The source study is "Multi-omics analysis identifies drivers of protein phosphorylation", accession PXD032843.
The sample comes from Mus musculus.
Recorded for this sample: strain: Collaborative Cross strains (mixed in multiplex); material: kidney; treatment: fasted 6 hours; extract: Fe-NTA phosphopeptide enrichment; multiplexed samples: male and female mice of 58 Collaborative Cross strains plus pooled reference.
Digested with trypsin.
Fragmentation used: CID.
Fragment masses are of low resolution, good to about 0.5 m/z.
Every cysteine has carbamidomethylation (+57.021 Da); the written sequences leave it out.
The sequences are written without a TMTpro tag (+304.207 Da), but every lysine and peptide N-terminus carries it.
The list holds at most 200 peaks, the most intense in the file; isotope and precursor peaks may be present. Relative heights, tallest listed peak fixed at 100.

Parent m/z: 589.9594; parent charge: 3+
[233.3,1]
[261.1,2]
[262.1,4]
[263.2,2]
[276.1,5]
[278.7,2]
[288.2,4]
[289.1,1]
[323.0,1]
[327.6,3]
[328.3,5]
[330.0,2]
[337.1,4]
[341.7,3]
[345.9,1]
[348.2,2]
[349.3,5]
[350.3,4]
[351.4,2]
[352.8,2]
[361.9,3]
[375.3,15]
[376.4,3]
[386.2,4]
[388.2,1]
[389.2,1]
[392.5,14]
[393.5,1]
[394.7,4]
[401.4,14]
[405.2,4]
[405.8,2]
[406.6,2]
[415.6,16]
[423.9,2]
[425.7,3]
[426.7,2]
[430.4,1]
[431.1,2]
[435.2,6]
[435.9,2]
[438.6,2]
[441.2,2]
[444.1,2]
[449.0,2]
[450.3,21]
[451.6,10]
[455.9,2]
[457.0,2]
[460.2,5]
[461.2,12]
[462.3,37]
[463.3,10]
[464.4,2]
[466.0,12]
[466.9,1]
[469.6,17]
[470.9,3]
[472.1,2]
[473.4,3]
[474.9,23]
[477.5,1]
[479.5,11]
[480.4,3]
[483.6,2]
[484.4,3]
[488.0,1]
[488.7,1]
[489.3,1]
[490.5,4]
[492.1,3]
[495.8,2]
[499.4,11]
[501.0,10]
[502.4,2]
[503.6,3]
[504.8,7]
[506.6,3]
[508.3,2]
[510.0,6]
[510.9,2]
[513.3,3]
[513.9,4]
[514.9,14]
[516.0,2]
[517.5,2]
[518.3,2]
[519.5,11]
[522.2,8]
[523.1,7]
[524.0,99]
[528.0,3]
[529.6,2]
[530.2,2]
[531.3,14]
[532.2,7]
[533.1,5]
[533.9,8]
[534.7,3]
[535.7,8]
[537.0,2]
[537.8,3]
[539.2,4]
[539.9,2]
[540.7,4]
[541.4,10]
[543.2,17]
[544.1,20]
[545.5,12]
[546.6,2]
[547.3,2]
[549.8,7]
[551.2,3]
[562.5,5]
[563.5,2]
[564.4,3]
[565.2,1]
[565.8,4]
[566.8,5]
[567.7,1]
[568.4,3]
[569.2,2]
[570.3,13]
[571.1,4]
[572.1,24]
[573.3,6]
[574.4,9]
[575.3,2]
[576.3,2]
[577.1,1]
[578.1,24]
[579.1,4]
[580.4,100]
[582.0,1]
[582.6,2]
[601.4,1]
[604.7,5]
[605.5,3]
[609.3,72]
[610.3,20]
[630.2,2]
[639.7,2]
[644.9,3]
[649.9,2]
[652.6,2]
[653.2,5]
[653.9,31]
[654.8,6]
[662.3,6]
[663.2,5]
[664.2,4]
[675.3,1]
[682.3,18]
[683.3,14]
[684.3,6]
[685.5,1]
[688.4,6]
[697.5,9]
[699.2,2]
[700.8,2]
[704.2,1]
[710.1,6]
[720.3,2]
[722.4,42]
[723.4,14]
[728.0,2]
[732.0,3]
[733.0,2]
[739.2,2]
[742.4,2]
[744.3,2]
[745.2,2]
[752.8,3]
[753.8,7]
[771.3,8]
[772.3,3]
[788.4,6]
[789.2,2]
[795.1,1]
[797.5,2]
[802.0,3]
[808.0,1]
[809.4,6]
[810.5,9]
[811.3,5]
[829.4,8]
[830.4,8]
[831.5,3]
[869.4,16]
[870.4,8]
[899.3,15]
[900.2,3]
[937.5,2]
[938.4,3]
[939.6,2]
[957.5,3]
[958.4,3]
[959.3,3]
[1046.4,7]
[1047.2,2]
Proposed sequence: SS(ph)PDQFLFSSLR
P(correct): 0.80
Alternatives: S(ph)SPDQFLFSSLR, probability 0.15
The peaks do not settle the modification site.
Protein match: Ribosomal protein S6 kinase delta-1 (Rps6kc1, Q8BLK9)
Location: 778-789
Assignments under the best match: y2 at 288.2; y3 at 375.3; y4 at 462.3; y5 at 609.3; y6 at 722.4; y7 at 869.4; y8++ at 499.4; b4 at 771.3; b5 at 899.3; b6 at 1046.4; b6++ at 524.0; b7++ at 580.4; b8++ at 653.9; b9++ at 697.5; b2-H3PO4 at 461.2; b6-H3PO4++ at 474.9; b6-H2O++ at 514.9; a2 or b7-H3PO4++ at 531.3; y3 iso1 at 376.4; y4 iso1 at 463.3; y5 iso1 at 610.3; y6 iso1 at 723.4; b4 iso1 at 772.3; y7 iso1 at 870.4; b5 iso1 at 900.2; b6 iso1 at 1047.2